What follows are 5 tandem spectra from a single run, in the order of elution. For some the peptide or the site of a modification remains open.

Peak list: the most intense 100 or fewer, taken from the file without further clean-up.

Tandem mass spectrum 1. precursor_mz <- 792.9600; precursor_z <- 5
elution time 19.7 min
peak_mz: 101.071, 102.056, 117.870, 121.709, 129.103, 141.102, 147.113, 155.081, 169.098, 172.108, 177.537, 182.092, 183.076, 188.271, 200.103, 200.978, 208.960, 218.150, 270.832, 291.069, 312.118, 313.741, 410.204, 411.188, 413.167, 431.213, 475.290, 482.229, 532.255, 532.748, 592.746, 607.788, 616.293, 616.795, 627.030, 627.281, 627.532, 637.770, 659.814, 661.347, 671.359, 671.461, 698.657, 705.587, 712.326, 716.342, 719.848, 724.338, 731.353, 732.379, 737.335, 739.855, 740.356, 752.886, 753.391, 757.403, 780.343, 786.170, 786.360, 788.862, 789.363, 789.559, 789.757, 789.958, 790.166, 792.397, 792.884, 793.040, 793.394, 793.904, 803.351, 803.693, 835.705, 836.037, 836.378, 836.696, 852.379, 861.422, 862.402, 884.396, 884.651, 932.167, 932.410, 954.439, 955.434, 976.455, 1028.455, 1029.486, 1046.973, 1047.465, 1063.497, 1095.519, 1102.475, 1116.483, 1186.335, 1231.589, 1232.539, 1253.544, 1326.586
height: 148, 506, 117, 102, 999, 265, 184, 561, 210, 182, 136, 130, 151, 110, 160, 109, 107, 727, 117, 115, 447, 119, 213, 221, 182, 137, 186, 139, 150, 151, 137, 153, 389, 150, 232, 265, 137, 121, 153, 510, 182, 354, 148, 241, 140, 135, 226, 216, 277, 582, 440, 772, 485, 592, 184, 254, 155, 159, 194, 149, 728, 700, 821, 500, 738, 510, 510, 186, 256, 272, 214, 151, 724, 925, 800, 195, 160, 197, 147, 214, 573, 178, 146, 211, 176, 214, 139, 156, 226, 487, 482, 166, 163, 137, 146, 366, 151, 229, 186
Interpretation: QAEVANQETKEDLPAEN(deam)GETKTEESPASDEAGEKEAK [0.65]; alternatively QAEVAN(deam)QETKEDLPAENGETKTEESPASDEAGEKEAK [0.10]; alternatively QAEVANQ(deam)ETKEDLPAENGETKTEESPASDEAGEKEAK [0.10]
The doubt is over which residue is modified.
Source protein: Non-histone chromosomal protein HMG-14 (HMGN1, P05114)
Protein positions: 62-98
Assignments for the first candidate: 147.11 is y1, 218.15 is y2, 475.29 is y4, 661.35 is y6, 732.38 is y7, 861.42 is y8, 431.21 is y8(2+), 976.46 is y9, 1063.50 is y10, 532.26 is y10(2+), 1231.59 is y12, 616.29 is y12(2+), 659.81 is y13(2+), 724.34 is y14(2+), 788.86 is y15(2+), 1046.97 is y20(2+), 803.35 is y23(3+), 835.71 is y24(3+), 200.10 is b2, 129.10 is y1-H2O, 607.79 is y12-NH3(2+), 780.34 is y15-NH3(2+), 182.09 is b2-H2O, 183.08 is b2-NH3, 312.12 is b3-NH3, 410.20 is b4-H2O, 411.19 is b4-NH3, 482.23 is b5-NH3, 852.38 is b8-H2O, 1326.59 is b12-NH3, 719.85 is b13-H2O(2+), 954.44 is b18-H2O(2+), 101.07 is a1, 172.11 is a2, 789.36 is precursor-H2O(5+), 789.56 is precursor-NH3(5+), 141.10 is int(PA-CO), 169.10 is int(PA), 413.17 is int(PAEN(deam)), 102.06 is imm E, 616.80 is y12(2+) 13C, 789.76 is precursor-NH3(5+) 13C, 789.96 is precursor-NH3(5+) 13C2, 790.17 is precursor-NH3(5+) 13C3, 836.04 is y24(3+) 13C, 836.38 is y24(3+) 13C2

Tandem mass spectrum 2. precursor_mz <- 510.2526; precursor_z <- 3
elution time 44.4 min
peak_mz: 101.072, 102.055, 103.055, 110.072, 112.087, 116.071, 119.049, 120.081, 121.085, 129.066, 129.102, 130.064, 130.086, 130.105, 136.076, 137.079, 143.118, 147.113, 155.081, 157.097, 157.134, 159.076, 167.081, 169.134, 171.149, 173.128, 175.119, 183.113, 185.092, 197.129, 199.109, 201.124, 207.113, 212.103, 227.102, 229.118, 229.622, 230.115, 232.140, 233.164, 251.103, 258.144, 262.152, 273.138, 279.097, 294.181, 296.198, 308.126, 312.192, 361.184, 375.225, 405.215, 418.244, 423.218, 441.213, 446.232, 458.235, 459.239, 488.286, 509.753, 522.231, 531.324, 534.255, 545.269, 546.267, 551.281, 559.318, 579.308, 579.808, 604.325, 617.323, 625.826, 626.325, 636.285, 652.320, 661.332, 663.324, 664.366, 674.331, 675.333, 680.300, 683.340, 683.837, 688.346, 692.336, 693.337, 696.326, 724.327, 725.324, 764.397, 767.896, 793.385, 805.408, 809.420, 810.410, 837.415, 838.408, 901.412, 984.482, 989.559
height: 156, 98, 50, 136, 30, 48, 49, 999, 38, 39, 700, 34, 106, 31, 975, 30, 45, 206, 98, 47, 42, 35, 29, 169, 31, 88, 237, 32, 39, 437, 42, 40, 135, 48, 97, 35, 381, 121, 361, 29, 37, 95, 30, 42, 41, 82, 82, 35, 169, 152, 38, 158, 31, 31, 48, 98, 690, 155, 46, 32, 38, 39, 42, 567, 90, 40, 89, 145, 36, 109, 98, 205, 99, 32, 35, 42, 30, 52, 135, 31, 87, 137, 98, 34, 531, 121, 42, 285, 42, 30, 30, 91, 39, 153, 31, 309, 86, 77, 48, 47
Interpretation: YDSRTTIFSPEGR [0.99]
Formula: C66H101N19O23
Calculated mass: 1527.7318 Da
Source protein: Proteasome subunit alpha type-4 (PSMA4, P25789)
Protein positions: 5-17
Order taken from the database: S3-R4
Assignments: 175.12 is y1, 232.14 is y2, 361.18 is y3, 458.24 is y4, 229.62 is y4(2+), 545.27 is y5, 273.14 is y5(2+), 692.34 is y6, 625.83 is y11(2+), 683.34 is y12(2+), 279.10 is b2, 522.23 is b4, 724.33 is b6, 837.42 is b7, 984.48 is b8, 441.21 is y4-NH3, 674.33 is y6-H2O, 251.10 is a2, 809.42 is a7, 157.10 is int(SP-CO), 167.08 is int(SP-H2O), 185.09 is int(SP), 199.11 is int(PE-CO), 227.10 is int(PE), 102.06 is imm E, 112.09 is imm R-NH3, 120.08 is imm F, 136.08 is imm Y, 121.09 is imm F 13C, 137.08 is imm Y 13C, 459.24 is y4 13C, 626.33 is y11(2+) 13C, 675.33 is y6-H2O 13C, 683.84 is y12(2+) 13C, 693.34 is y6 13C, 725.32 is b6 13C

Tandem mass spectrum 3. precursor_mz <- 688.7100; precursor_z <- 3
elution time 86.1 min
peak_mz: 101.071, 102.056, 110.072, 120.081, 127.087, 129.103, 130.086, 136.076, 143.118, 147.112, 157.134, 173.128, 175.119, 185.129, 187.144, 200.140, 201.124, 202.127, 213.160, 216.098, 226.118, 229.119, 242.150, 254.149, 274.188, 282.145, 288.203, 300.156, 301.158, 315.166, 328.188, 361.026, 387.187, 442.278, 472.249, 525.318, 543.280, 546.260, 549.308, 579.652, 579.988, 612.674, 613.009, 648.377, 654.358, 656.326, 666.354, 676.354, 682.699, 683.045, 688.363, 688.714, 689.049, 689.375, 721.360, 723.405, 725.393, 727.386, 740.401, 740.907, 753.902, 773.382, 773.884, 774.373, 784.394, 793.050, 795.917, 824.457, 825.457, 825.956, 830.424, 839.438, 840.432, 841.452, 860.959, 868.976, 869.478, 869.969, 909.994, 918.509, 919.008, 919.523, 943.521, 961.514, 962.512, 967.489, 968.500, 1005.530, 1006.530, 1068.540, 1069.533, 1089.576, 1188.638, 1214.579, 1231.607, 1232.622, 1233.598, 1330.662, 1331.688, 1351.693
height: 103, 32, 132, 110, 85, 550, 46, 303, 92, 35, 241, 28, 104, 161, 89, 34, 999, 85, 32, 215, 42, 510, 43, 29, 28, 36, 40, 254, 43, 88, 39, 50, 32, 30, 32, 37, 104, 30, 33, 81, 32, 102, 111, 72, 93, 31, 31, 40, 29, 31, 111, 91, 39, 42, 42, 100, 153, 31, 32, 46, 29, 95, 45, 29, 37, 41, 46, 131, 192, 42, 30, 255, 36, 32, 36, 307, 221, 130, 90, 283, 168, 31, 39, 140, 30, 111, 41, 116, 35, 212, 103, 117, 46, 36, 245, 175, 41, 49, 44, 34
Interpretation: DIVSGLKYVQHTYRTGVK [0.99]
Formula: C93H150N26O27
Calculated mass: 2063.1164 Da
Source protein: Rho GDP-dissociation inhibitor 2 (ARHGDIB, P52566)
Protein positions: 118-135
Order taken from the database: D1-I2, Y13-G16
Assignments: 147.11 is y1, 723.41 is y6, 824.46 is y7, 961.51 is y8, 1089.58 is y9, 1188.64 is y10, 1351.69 is y11, 676.35 is y11(2+), 740.40 is y12(2+), 825.46 is y14(2+), 868.98 is y15(2+), 579.65 is y15(3+), 918.51 is y16(2+), 612.67 is y16(3+), 229.12 is b2, 328.19 is b3, 472.25 is b5, 909.99 is b16(2+), 129.10 is y1-H2O, 130.09 is y1-NH3, 943.52 is y8-H2O, 201.12 is a2, 682.70 is precursor-H2O(3+), 683.05 is precursor-NH3(3+), 688.71 is precursor(3+), 213.16 is int(IV), 101.07 is imm Q, 110.07 is imm H, 136.08 is imm Y, 202.13 is a2 13C, 579.99 is y15(3+) 13C, 613.01 is y16(3+) 13C, 689.05 is precursor(3+) 13C, 740.91 is y12(2+) 13C, 825.96 is y14(2+) 13C, 869.48 is y15(2+) 13C, 919.01 is y16(2+) 13C, 962.51 is y8 13C

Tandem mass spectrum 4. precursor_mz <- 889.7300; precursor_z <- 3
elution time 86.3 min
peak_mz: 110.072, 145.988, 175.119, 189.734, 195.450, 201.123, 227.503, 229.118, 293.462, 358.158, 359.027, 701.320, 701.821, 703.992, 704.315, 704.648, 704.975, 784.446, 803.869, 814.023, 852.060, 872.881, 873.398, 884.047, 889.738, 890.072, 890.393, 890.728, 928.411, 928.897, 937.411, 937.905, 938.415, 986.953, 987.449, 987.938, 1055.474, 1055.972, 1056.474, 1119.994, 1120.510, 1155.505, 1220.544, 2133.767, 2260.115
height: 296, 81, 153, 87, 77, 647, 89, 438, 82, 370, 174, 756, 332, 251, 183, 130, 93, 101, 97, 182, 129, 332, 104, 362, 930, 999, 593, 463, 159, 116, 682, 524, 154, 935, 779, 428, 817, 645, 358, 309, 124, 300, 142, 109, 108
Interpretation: DLEAEHVEVEDTTLNRC(cam)SC(cam)SFR [0.90]
Formula: C108H171N33O42S2
Calculated mass: 2666.1701 Da
Source protein: BolA-like protein 2 (BOLA2, Q9H3K6)
Protein positions: 15-36
Order taken from the database: D1-L2, V9-D11, T12-F21
Assignments: 175.12 is y1, 701.32 is y11(2+), 872.88 is y14(2+), 937.41 is y15(2+), 986.95 is y16(2+), 1055.47 is y17(2+), 1119.99 is y18(2+), 1155.51 is y19(2+), 229.12 is b2, 358.16 is b3, 928.41 is y15-H2O(2+), 928.90 is y15-NH3(2+), 201.12 is a2, 884.05 is precursor-NH3(3+), 110.07 is imm H, 701.82 is y11(2+) 13C, 937.91 is y15(2+) 13C, 938.42 is y15(2+) 13C2, 987.45 is y16(2+) 13C, 1055.97 is y17(2+) 13C, 1056.47 is y17(2+) 13C2

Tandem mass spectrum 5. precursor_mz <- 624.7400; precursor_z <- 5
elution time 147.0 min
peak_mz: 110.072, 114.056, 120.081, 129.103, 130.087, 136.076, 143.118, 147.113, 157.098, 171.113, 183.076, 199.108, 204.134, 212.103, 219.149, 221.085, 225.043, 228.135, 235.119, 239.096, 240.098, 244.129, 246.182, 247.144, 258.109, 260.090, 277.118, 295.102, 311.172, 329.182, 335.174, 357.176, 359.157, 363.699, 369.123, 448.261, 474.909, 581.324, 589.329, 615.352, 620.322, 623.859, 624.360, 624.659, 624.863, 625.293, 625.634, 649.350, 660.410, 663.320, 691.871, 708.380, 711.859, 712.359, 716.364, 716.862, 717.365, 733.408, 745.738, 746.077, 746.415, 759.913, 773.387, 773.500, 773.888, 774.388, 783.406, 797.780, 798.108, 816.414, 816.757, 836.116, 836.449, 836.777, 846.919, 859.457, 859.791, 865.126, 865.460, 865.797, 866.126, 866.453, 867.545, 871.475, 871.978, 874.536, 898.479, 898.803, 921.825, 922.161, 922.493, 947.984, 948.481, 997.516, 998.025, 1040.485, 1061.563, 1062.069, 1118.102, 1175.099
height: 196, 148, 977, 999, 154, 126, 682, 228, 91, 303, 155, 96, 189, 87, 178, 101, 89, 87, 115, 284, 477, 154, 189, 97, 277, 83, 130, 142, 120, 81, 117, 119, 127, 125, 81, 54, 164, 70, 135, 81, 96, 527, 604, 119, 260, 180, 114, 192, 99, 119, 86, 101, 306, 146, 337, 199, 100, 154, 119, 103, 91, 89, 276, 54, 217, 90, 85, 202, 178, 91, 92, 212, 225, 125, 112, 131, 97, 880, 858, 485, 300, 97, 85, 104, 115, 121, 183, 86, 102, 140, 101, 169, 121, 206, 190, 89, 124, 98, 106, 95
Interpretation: (ac)-ASGVAVSDGVIKVFNDMKVRKSSTPEEVK [0.90]
Formula: C135H227N37O45S
Calculated mass: 3118.6332 Da
Source protein: Cofilin-1 (CFL1, P23528)
Protein positions: 2-30
Order taken from the database: S2-G3, A5-V6, G9-V10, F14-D16, M17-E27
Assignments: 147.11 is y1, 246.18 is y2, 759.91 is y13(2+), 947.98 is y16(2+), 997.52 is y17(2+), 1061.56 is y18(2+), 1118.10 is y19(2+), 745.74 is y19(3+), 797.78 is y21(3+), 836.12 is y22(3+), 865.13 is y23(3+), 921.83 is y25(3+), 114.06 is b1, 258.11 is b3, 357.18 is b4, 129.10 is y1-H2O, 130.09 is y1-NH3, 183.08 is b2-H2O, 240.10 is b3-H2O, 329.18 is a4, 228.14 is int(GVA), 244.13 is int(SGV), 260.09 is int(SDG), 359.16 is int(VSDG), 120.08 is imm F, 746.08 is y19(3+) 13C, 746.42 is y19(3+) 13C2, 798.11 is y21(3+) 13C, 836.45 is y22(3+) 13C, 836.78 is y22(3+) 13C2, 865.46 is y23(3+) 13C, 865.80 is y23(3+) 13C2, 866.13 is y23(3+) 13C3, 922.16 is y25(3+) 13C, 922.49 is y25(3+) 13C2, 948.48 is y16(2+) 13C, 998.03 is y17(2+) 13C, 1062.07 is y18(2+) 13C

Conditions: Sample from Homo sapiens. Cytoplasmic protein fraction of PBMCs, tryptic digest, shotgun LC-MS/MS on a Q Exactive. Experimental condition: material: peripheral blood mononuclear cells; treatment: inflammatory stimulation plus dexamethasone; extract: cytoplasmic proteins. Digestion of the proteins employed trypsin. Spectra were acquired by HCD fragmentation.